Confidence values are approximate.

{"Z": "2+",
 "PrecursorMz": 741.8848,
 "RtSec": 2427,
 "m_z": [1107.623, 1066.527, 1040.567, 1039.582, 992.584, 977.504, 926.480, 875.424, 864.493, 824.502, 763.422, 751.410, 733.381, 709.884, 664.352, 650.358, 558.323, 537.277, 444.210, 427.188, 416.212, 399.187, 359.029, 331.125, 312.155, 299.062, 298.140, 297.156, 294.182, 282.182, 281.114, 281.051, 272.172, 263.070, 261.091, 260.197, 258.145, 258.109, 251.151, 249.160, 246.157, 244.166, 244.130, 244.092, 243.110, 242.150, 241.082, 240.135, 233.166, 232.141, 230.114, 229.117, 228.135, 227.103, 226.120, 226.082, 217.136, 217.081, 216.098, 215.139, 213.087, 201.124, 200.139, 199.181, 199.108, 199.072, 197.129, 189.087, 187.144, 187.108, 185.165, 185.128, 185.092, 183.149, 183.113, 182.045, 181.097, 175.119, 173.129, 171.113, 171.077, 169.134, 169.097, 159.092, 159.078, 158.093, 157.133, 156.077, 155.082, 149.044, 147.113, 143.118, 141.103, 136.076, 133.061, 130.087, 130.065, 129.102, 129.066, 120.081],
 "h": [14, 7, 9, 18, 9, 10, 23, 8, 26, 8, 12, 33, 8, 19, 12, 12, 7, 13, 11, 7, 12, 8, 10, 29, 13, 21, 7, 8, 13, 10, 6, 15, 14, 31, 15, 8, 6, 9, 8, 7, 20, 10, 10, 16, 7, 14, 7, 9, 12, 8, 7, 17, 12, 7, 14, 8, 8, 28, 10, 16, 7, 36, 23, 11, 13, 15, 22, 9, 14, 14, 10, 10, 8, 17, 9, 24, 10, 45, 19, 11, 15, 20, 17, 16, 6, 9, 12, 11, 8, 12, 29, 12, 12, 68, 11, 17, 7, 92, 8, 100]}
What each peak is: 120.081 = imm(F) | 158.093 = y1-17 | 175.119 = y1 | 199.072 = b2-64 | 263.070 = b2 | 312.155 = b3-64 | 537.277 = y4 | 650.358 = y5 | 709.884 = parent-64^2 | 751.410 = y6 | 864.493 = y7 | 992.584 = y8 | 1107.623 = y9
Candidate: DM(+15.99)IDKLTLTFNR
Est. probability: 99%
PTMs: oxidation on M2
Elemental formula: C64H107N17O21S
Backbone bonds with an ion: 8 of 11
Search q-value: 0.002
Protein match: ATP synthase F(1) complex subunit gamma, mitochondrial (Atp5f1c, Q91VR2)
Protein positions: 266-277
Protein's organism: Mus musculus
Peptide ends: one end was not made by the enzyme
Residues the ladder does not order: D1-M2, T9-N11

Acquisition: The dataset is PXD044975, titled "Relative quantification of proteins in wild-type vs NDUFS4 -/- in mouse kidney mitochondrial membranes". Sample from Mus musculus. Recorded for this sample: material: kidney mitochondrial membranes; genotype: wild type; health: healthy; time: age 4-5 weeks. Digest: trypsin. Instrument: Q Exactive HF; fragmentation: HCD.